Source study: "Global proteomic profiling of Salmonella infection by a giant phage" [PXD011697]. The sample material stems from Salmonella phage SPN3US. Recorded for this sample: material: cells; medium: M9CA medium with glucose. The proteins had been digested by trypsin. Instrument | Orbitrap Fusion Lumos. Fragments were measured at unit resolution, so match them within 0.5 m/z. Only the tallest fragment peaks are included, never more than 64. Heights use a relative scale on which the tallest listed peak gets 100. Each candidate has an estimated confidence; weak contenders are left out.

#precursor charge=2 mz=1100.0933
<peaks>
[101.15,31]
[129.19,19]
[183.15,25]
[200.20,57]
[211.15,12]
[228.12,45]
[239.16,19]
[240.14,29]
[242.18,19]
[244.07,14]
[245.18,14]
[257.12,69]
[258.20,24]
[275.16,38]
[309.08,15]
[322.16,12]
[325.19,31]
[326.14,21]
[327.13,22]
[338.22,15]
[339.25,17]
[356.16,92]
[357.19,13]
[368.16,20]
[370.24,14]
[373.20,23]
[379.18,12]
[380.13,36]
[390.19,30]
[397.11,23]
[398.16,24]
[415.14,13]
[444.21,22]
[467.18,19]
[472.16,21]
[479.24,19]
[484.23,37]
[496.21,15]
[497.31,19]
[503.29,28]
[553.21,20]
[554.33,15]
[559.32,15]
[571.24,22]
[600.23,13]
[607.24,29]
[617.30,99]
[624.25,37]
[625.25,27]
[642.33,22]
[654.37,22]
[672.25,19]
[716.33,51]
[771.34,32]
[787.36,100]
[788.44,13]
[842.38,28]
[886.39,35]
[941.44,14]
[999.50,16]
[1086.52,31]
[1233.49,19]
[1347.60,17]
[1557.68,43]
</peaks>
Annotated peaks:
ion	m/z
y2 +QK	275.16
y3 +D	390.19
y4 +L	503.29
y5 +N	617.30
y6 +V	716.33
y7 +A	787.36
y8 +V	886.39
y9 +L	999.50
y10 +S	1086.52
y12 +NF	1347.60
y14 +PI	1557.68
b2 +NL	228.12
b3 +Q	356.16
b4 +Q	484.23
b5 +S	571.24
b6 +A	642.33
y2-H2O	257.12
y3-NH3	373.20
y5-NH3	600.23
b2-NH3	211.15
b3-H2O	338.22
b3-NH3	339.25
b4-NH3	467.18
b5-H2O	553.21
b6-H2O	624.25
a2	200.20
b3+i	357.19
y7+i	788.44
Match: NLQQSAPINFSLVAVNLDQK
Confidence: 99%
Chemical formula: C97H159N27O31
Calculated mass: 2198.1695 Da
Mass error: +1.1 ppm
Matched intensity: 57%
Backbone bonds with an ion: 15 of 19
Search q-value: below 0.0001
Order not fixed by the main ion series: N1-L2, P7-I8, N9-F10, Q19-K20